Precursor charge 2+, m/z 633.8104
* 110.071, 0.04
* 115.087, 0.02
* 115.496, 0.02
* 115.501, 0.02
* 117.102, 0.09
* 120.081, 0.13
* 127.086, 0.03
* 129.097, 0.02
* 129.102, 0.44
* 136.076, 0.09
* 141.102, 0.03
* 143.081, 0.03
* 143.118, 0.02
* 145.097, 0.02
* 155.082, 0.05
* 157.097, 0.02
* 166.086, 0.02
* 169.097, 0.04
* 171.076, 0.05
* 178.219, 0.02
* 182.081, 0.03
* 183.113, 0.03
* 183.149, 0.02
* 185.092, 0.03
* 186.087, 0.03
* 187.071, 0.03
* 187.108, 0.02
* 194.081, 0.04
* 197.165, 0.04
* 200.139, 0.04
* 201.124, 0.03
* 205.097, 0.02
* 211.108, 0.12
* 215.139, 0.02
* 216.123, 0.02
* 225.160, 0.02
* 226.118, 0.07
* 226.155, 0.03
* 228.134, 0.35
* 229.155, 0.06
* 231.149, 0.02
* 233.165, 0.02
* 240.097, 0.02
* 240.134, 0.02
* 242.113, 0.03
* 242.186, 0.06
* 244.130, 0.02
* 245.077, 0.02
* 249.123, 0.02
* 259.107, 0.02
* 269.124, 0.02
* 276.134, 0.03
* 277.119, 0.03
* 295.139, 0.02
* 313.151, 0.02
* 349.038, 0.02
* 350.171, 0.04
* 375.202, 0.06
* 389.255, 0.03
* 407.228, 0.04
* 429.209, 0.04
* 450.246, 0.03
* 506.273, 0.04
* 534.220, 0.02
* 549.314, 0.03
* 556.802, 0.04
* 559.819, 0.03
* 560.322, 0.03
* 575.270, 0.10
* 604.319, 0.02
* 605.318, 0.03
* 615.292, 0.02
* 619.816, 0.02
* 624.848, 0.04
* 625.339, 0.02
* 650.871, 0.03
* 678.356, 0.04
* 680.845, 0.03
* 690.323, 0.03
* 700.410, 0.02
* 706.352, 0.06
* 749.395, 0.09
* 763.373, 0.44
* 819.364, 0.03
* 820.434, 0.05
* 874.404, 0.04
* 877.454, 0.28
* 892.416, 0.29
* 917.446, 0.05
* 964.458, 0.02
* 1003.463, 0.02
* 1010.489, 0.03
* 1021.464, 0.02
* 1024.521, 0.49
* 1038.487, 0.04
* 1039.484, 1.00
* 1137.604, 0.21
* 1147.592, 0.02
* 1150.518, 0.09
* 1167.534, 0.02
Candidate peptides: {"VQFEGAERPSF": "99%"}
Modified residues: none; Theoretical neutral mass: 1265.6041 Da; Share of listed intensity explained: 46%; Bonds covered: 8 of 10; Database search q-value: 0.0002; Protein: SH2 domain-containing adapter protein E (SHE, Q5VZ18); Location: 342-352; Organism: Homo sapiens; Measured neutral mass: 1265.606 Da; Order not fixed by the main ion series: A6-E7, P9-S10
Fragment assignments: 120.081 is F immonium | 157.097 is internal-PS-CO | 166.086 is y_1 | 185.092 is internal-PS | 187.071 is internal-EG | 200.139 is a_2 | 211.108 is b_2-NH3 | 228.134 is b_2 | 249.123 is internal-FE-CO | 259.107 is internal-FE-H2O | 276.134 is internal-QF | 277.119 is internal-FE | 350.171 is y_3 | 375.202 is b_3 | 506.273 is y_4 | 575.270 is y_10-H2O^2+ | 706.352 is y_6 | 763.373 is y_7 | 874.404 is y_8-H2O | 892.416 is y_8 | 917.446 is b_8 | 1021.464 is y_9-H2O | 1039.484 is y_9 | 1150.518 is y_10-NH3 | 1167.534 is y_10

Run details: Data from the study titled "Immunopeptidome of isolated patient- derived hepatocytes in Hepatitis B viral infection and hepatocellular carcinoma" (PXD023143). The sample comes from Homo sapiens. Recorded for this sample: extract: HLA-I bound peptides (immunoprecipitation). Measurement was carried out with no protease digestion. Fragmentation was carried out by HCD, with Orbitrap Fusion Lumos as the instrument.